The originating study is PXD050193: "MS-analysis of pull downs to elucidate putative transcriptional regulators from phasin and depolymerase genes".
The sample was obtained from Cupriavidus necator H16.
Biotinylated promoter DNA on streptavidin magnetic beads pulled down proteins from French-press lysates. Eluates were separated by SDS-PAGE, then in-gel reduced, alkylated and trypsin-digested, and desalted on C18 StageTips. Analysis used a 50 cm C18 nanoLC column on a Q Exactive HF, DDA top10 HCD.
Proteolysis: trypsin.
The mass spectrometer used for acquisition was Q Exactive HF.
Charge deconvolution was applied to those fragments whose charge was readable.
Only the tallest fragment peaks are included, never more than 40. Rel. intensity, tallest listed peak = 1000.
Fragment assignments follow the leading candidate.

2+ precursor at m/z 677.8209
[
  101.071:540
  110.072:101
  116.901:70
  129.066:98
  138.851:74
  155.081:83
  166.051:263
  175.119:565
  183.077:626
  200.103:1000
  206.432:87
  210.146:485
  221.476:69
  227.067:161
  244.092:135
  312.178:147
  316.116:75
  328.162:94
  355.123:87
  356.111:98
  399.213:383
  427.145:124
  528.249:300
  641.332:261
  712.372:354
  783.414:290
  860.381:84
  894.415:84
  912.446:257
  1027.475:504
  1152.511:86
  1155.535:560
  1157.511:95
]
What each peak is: 175.12 is y1 +R, 312.18 is y2 +H, 399.21 is y3 +S, 528.25 is y4 +E, 641.33 is y5 +L, 712.37 is y6 +A, 783.41 is y7 +A, 912.45 is y8 +E, 1027.48 is y9 +D, 1155.54 is y10 +Q, 200.10 is b2 +AQ, 328.16 is b3 +Q, 183.08 is b2-NH3, 244.09 is internal QD, 316.12 is internal DEA, 101.07 is imm. Q, 110.07 is imm. H
Peptide call: AQQDEAALESHR, firm
PTMs: none | Molecular formula: C54H87N19O22 | Monoisotopic mass: 1353.6273 Da | Organism: Cupriavidus necator | Precursor neutral mass: 1353.627 Da | Residues the ladder does not order: A1-Q2